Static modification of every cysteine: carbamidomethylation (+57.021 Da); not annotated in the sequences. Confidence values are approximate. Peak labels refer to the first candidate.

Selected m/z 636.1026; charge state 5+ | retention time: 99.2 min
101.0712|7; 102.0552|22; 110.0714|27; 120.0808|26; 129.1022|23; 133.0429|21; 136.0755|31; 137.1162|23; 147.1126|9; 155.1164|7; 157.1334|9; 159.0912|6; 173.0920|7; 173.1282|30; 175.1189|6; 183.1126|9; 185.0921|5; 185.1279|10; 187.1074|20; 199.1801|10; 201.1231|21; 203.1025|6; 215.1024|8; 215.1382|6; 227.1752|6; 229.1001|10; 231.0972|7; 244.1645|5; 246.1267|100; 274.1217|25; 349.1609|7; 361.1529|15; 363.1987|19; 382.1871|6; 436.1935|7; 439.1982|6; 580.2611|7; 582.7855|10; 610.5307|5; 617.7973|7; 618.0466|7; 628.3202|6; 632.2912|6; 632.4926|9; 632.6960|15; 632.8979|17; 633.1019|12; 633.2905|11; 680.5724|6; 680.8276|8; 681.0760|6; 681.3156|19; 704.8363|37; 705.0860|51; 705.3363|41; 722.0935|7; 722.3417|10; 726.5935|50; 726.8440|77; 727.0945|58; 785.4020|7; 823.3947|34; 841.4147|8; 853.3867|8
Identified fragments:
363.1987 → y3 +SRT
382.1871 → y6(2+) +ERN[+0.9840]
823.3947 → y20(3+)
274.1217 → b2 +CL
361.1529 → b3 +S
102.0552 → y1-H2O
133.0429 → a1
246.1267 → a2
632.4926 → prec-H2O(5+)
632.6960 → prec-NH3(5+)
349.1609 → internal-PGGH
110.0714 → H immonium
136.0755 → Y immonium
632.8979 → prec-NH3(5+)+i
633.1019 → prec-NH3(5+)+2i
Best match: CLSPGGHPTYRPAYLLENEEEERN[+0.9840]SRT
Est. probability: 0.55
Not ruled out: anything else (0.45)

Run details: Sample: Homo sapiens. Experimental condition: material: prostate tissue (FFPE radical prostatectomy); extract: whole cell protein extract, SAX fractionated; method: Super-SILAC spike-in reference, Q Exactive. MS2 fragmentation method: HCD.